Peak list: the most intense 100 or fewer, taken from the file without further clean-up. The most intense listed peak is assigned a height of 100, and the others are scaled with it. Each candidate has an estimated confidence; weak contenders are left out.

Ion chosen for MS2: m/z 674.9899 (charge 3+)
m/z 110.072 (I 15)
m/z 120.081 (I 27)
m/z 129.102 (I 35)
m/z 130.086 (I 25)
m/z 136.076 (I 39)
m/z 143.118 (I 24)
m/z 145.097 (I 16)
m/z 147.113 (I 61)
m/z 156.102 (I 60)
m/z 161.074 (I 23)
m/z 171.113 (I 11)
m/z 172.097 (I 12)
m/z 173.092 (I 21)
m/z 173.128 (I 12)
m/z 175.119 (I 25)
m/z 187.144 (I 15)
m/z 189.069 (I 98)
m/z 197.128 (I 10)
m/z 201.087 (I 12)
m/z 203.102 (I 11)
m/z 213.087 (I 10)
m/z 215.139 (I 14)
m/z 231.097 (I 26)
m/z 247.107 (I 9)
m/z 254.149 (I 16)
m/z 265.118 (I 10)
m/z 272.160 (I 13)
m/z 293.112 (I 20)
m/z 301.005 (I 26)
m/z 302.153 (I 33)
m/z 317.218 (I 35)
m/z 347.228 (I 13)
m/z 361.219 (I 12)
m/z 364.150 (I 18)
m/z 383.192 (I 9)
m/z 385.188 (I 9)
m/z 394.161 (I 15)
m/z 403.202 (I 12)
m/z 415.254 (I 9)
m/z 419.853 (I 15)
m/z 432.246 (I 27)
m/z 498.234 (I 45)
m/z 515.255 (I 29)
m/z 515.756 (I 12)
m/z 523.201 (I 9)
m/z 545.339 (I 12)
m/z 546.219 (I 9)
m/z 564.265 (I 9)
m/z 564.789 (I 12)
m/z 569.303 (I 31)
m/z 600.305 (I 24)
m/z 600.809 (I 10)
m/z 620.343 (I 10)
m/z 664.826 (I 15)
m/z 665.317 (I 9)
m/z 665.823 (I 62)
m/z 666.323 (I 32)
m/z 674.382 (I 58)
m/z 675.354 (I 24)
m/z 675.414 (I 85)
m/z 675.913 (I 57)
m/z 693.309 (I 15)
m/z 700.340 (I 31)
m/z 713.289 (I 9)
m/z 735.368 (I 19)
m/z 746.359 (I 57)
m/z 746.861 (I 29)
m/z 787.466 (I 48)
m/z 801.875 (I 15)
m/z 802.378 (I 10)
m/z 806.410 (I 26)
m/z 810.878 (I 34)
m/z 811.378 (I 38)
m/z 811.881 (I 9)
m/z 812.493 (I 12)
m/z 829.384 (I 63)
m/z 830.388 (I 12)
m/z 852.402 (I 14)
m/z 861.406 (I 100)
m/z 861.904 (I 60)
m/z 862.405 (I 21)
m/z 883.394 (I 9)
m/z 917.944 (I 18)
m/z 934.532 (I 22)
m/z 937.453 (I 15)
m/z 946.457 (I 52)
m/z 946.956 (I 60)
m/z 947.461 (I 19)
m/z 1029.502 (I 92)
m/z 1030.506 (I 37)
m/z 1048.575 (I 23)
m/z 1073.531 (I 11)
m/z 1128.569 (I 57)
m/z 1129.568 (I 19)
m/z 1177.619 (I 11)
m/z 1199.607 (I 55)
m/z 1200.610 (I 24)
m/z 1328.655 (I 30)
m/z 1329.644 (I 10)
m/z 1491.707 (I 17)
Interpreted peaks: 110.072 imm(H), 129.102 y1-H2O, 130.086 y1-NH3, 136.076 imm(Y), 143.118 int GL-CO, 147.113 y1, 161.074 a2, 171.113 int GL, 173.092 int EA-CO, 187.144 int LT-CO, 189.069 b2, 197.128 int LT-H2O, 201.087 int EA, 203.102 int TE-CO, 213.087 int TE-H2O, 215.139 int LT, 231.097 int TE, 254.149 int GLT-H2O, 265.118 int EY-CO, 272.160 int GLT, 293.112 int EY, 302.153 b3, 317.218 y3, 364.150 int YEA, 385.188 b4-H2O, 394.161 int TEY, 403.202 b4, 432.246 y4, 515.255 y8^2, 515.756 y8^2 iso1, 523.201 int TEYE, 564.789 y9^2, 569.303 y5, 600.305 y10^2, 600.809 y10^2 iso1, 664.826 y11^2, 700.340 y6, 746.359 y12^2, 746.861 y12^2 iso1, 801.875 y13-H2O^2, 802.378 y13-H2O^2 iso1, 810.878 y13^2, 811.378 y7-H2O, 829.384 y7, 830.388 y7 iso1, 852.402 y14-H2O^2, 861.406 y14^2, 861.904 y14^2 iso1, 862.405 y14^2 iso2, 917.944 y15^2, 937.453 y16-H2O^2, 946.457 y16^2, 946.956 y16^2 iso1, 947.461 y16^2 iso2, 1029.502 y8, 1030.506 y8 iso1, 1128.569 y9, 1129.568 y9 iso1, 1199.607 y10, 1200.610 y10 iso1, 1328.655 y11, 1491.707 y12
Hits:
1) MGLTEYEAVK[Lactyl]EMHDGIK | strong, 90%
PTMs: lactylation on K10; Bonds covered: 15 of 16; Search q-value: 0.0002; From protein: arginine kinase (LOC113213340, A0A9C6WRU5); Residues: 359-375; Observed mass: 2021.948 Da

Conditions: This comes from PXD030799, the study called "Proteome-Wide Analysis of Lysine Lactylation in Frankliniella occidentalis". Species sampled: Frankliniella sp. BIOUG14947-G11. Survey of lysine lactylation across the proteome of the western flower thrips, a vector of plant viruses. Whole thrips proteins were digested and lactylated peptides were enriched with an anti-lactyllysine antibody; there are no experimental groups. The peptides result from digestion with trypsin. Spectra from Q Exactive HF, fragmentation method HCD.